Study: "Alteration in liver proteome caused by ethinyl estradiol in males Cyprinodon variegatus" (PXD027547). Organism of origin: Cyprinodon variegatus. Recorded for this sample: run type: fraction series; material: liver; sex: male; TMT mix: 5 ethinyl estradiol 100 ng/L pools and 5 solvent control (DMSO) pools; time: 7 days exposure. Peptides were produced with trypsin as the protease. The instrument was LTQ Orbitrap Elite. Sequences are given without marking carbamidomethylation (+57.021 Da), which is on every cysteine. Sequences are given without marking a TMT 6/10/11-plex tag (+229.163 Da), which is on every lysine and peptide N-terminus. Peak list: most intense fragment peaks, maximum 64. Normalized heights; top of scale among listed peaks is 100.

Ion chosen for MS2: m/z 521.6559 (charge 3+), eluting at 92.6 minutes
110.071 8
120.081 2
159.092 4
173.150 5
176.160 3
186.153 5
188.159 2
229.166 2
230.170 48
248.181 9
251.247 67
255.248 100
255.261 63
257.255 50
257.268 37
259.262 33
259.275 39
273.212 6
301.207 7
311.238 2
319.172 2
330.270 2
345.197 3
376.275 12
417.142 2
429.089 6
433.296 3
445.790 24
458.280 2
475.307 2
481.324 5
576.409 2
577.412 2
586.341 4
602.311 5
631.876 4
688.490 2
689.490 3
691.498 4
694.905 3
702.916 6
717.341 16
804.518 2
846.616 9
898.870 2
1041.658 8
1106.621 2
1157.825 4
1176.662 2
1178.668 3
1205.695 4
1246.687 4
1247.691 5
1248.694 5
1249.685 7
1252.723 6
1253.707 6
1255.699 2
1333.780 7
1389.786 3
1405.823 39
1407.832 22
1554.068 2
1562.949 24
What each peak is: 376.275 is y1 +K, 846.616 is y3 +IK, 481.324 is y4 2+ +D, 631.876 is y6 2+ +WN[Deamidated], 301.207 is b1 +A, 602.311 is b3 +WN[Deamidated], 717.341 is b4 +D, 273.212 is a1, 1562.949 is parent, 159.092 is Imm-W, 230.170 is tag ion
ID: AWN[Deamidated]DIKK 45%
Precursor neutral mass: 1561.946 Da